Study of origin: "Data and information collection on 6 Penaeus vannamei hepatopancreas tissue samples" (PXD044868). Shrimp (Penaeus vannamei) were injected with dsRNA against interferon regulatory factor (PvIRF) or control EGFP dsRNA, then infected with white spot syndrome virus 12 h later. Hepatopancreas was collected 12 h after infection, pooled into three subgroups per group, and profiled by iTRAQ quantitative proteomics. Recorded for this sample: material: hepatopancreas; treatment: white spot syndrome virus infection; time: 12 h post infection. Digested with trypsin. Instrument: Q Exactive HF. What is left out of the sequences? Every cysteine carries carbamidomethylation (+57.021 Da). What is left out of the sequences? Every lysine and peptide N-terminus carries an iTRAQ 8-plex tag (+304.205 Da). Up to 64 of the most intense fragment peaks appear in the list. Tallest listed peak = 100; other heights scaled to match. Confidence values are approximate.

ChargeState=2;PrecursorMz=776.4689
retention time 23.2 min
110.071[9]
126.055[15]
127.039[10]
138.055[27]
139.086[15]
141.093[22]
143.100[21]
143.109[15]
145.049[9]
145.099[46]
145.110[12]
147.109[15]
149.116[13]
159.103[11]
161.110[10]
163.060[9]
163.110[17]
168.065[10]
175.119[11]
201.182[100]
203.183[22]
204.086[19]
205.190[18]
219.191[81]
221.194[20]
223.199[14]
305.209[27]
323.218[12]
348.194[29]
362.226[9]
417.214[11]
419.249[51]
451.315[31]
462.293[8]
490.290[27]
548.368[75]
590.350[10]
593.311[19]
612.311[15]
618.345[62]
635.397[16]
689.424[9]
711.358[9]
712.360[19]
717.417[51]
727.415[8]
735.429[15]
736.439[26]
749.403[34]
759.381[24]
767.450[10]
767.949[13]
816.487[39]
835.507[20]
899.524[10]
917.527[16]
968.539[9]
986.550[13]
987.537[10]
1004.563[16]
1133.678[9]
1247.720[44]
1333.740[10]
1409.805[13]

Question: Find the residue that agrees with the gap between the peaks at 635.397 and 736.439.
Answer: The match is threonine (T): gap 101.042, residue mass 101.048.

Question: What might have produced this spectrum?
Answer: NAQVVTSPK, probability 99%

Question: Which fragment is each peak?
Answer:
305.209	whole tag
419.249	b(1)
451.315	y(1)
462.293	a(2)
490.290	b(2)
548.368	y(2)
590.350	a(3)
618.345	b(3)
635.397	y(3)
717.417	b(4)
736.439	y(4)
767.450	precursor-H2O^2
767.949	precursor-NH3^2
816.487	b(5)
835.507	y(5)
899.524	b(6)-H2O
917.527	b(6)
986.550	b(7)-H2O
987.537	b(7)-NH3
1004.563	b(7)
1133.678	y(8)

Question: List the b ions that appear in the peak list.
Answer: b1, b2, b3, b4, b5, b6 and b7.

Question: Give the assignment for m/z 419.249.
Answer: m/z 419.249 = b(1); the first residue (N), charge 1+.

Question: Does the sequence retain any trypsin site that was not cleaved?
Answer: No site was missed.